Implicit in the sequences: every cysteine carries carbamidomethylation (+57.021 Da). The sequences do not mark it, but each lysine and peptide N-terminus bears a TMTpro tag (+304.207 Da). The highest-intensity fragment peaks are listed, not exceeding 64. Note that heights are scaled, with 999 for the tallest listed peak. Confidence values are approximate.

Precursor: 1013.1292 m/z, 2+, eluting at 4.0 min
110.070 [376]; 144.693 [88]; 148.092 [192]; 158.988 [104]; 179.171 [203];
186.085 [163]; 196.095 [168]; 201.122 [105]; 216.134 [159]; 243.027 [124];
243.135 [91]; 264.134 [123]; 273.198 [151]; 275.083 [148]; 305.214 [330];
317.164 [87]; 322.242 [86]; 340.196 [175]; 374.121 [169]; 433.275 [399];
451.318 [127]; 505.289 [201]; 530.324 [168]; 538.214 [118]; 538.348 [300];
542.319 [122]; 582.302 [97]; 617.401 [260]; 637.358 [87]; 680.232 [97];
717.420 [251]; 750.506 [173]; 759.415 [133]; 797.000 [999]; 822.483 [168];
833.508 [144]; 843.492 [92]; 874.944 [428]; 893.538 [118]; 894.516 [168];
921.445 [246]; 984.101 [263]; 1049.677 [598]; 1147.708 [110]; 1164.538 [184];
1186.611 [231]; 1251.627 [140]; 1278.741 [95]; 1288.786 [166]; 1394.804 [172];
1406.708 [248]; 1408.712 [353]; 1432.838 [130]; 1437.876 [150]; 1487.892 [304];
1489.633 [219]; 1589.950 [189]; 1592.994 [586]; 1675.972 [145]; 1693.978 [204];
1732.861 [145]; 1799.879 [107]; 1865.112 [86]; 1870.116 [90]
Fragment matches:
797.000: y9^2
1049.677: b4
1592.994: y9
433.275: b1
305.214: cleaved tag
1487.892: b8
538.348: y2
750.506: y4
530.324: b2
451.318: y1
843.492: int. PSKPE
Candidate: QPSKPEIVSK [almost certain]
PTMs: only the fixed ones | Theoretical neutral mass: 2024.2452 Da | Precursor error: -0.6 ppm | Intensity explained: 32% | Backbone bonds with an ion: 6 of 9 | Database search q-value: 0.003 | Precursor neutral mass: 2024.244 Da

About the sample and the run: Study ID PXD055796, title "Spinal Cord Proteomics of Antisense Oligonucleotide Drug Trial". Sample source (organism): Homo sapiens. Sample details: run type: fraction series; material: spinal cord tissue; extract: high-pH reversed-phase peptide fraction; fraction: 23. Protease: trypsin. The mass spectrometer used was Orbitrap Astral, with HCD as the fragmentation method.